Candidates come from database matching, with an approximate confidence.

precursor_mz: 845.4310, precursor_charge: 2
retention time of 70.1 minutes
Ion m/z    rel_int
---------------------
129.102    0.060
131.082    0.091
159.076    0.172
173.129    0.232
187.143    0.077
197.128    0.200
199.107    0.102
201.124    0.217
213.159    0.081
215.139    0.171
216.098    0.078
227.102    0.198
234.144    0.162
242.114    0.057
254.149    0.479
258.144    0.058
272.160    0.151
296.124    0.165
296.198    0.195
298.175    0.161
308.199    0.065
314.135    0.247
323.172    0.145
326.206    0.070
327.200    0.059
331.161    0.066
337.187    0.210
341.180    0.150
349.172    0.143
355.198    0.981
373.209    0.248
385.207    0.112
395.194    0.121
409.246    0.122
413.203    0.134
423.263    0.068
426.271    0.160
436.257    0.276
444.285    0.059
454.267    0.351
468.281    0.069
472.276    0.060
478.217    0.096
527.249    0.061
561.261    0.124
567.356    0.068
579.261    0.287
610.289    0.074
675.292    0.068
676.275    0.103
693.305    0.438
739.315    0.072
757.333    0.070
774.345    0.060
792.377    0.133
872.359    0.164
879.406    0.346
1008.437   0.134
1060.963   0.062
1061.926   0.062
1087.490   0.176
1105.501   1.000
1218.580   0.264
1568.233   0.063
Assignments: 234.144 is y2, 349.172 is y3, 478.217 is y4, 579.261 is y5, 693.305 is y6, 792.377 is y7, 879.406 is y8, 1105.501 is y10, 1218.580 is y11, 159.076 is b2, 272.160 is b3, 373.209 is b4, 472.276 is b5, 129.102 is y1-H2O, 331.161 is y3-H2O, 675.292 is y6-H2O, 676.275 is y6-NH3, 1087.490 is y10-H2O, 254.149 is b3-H2O, 355.198 is b4-H2O, 454.267 is b5-H2O, 567.356 is b6-H2O, 131.082 is a2, 444.285 is a5, 173.129 is internal TV-CO, 187.143 is internal TL-CO, 197.128 is internal TL-H2O, 199.107 is internal PE-CO, 201.124 is internal TV, 213.159 is internal VL, 215.139 is internal TL, 216.098 is internal NT, 227.102 is internal PE, 296.124 is internal PES-H2O, 314.135 is internal PES, 413.203 is internal PESV, 527.249 is internal PESVN
Putative IDs:
1. GTLTVLPESVNTEDSK (prob. 99%)
Modified residues: none | Molecular formula: C71H120N18O29 | Monoisotopic mass: 1688.8469 Da | Precursor error: +0.3 ppm | Matched intensity: 73% | Organism: Haloferax volcanii | Observed mass: 1688.847 Da

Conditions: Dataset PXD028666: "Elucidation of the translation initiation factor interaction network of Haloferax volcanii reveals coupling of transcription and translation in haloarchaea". Species: Haloferax volcanii. The study maps the protein-protein interaction network of archaeal translation initiation factors and RNA polymerase subunits in Haloferax volcanii. N-terminally His6-tagged baits were overproduced in deletion or wild-type strains, affinity isolated under high salt, and co-isolated proteins identified by LC-MS/MS, with DHFR-overproducing and empty-vector strains as negative controls, in three biological replicates. Nickel-chelating Sepharose affinity eluates dialyzed, trypsin digested, C18 desalted; nanoLC on 50 cm C18 column, Orbitrap Velos Pro, data-dependent CID or HCD MS/MS; Proteome Discoverer SEQUEST search. Sample details: material: cytoplasmic extract, nickel affinity eluate; extract: His6-tag co-affinity isolation, tryptic digest. Digestion was done with trypsin. The spectra come from LTQ Orbitrap Velos, and fragmentation was by HCD.